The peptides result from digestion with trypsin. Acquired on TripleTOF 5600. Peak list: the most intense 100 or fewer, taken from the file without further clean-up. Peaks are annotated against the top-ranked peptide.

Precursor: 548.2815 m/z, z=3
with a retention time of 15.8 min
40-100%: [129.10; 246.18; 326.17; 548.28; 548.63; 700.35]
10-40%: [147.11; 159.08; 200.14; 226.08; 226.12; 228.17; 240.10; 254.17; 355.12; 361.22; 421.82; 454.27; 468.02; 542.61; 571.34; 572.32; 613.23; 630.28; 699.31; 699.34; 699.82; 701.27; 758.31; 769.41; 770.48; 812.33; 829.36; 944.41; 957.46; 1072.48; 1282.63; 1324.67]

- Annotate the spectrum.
  m/z 147.11: y1+ +K
m/z 246.18: y2+ +V
m/z 571.34: y5+ +PID
m/z 770.48: y7+ +AK
m/z 700.35: y13++
m/z 630.28: b6+
m/z 944.41: b9+ +NEA
m/z 1072.48: b10+ +K
m/z 1282.63: b12+ +PI
m/z 699.34: b13++ +D
m/z 129.10: y1-H2O+
m/z 228.17: y2-H2O+
m/z 1324.67: y12-H2O+
m/z 226.12: b2-H2O+
m/z 542.61: p-NH3+++
m/z 200.14: internal AK
m/z 326.17: internal PID

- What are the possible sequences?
  DKGEAENEAKPIDVK
Reliability: secure, 99%
Runners-up: none found

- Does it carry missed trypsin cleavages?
  1 found, after K2.